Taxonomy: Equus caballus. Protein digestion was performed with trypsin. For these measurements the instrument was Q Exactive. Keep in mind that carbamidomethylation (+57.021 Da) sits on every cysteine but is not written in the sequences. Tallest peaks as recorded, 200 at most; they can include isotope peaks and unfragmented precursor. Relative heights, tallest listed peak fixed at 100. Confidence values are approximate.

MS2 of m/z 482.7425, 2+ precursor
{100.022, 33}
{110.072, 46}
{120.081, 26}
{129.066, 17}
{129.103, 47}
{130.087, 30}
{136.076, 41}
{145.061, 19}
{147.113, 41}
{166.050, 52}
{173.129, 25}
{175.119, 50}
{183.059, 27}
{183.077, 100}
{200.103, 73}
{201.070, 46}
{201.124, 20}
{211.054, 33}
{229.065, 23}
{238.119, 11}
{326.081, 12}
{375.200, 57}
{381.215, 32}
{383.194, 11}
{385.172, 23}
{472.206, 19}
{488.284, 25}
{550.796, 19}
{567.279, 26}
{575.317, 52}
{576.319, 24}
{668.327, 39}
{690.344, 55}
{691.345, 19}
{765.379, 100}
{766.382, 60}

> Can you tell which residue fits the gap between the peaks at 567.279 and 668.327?
Observed difference: 101.048. Matching residue: threonine (T). Residue mass: 101.048.

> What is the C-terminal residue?
Lysine (K).

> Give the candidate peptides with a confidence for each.
#1 AQPTGESFK 0.99

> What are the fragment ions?
765.379 -> y7, 183.077 -> b2-NH3, 200.103 -> b2, 766.382 -> y7 M+1, 129.103 -> y1-H2O, 147.113 -> y1, 668.327 -> y6, 381.215 -> y3, 130.087 -> y1-NH3, 120.081 -> imm F, 567.279 -> y5, 385.172 -> internal-PTGE, 472.206 -> internal-PTGES, 383.194 -> y7++

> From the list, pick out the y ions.
y1, y3, y5, y6 and y7.

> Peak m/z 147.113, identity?
m/z 147.113: y1, the last residue (K), charge 1+.

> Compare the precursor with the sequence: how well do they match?
The error is +4.4 ppm relative to the theoretical m/z of 482.7404.

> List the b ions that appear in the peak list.
b2.